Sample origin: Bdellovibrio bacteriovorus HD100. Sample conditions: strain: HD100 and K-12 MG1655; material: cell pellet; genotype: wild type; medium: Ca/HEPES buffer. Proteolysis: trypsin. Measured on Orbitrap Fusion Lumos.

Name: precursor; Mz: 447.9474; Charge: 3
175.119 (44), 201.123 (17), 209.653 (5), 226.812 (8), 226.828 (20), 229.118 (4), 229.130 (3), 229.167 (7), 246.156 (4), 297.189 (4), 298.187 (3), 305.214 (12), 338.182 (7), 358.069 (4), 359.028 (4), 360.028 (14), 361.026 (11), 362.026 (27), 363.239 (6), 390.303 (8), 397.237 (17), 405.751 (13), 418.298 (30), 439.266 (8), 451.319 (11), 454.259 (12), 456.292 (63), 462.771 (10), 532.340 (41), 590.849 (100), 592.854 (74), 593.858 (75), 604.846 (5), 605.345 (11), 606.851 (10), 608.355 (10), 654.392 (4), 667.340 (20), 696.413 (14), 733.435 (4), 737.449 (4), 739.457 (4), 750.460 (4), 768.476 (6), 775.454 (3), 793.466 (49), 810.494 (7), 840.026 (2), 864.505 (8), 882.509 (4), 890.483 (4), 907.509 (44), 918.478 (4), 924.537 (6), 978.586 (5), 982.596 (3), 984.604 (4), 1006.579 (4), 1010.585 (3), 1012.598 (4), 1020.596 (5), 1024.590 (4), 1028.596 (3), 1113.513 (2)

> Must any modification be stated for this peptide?
Yes, the following: a TMTpro tag on the N-terminus.

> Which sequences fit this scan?
[+304.2071]-INPTRPLAR
Probability: 0.99
Next best: none in contention

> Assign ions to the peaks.
y(1) 175.119 | y(2) 246.156 | y(4) 456.292 | y(7) 810.494 | y(7)²⁺ 405.751 | y(8) 924.537 | y(8)²⁺ 462.771 | b(1) 418.298 | b(2) 532.340 | y(2)-NH3 229.130 | y(4)-NH3 439.266 | y(5)-NH3²⁺ 298.187 | y(6)-NH3 696.413 | y(7)-NH3 793.466 | y(7)-NH3²⁺ 397.237 | y(8)-NH3 907.509 | y(8)-NH3²⁺ 454.259 | a(1) 390.303 | whole tag 305.214

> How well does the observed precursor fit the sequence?
The expected m/z is 447.9477, making the error -0.7 ppm.

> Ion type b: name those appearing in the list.
b1 and b2.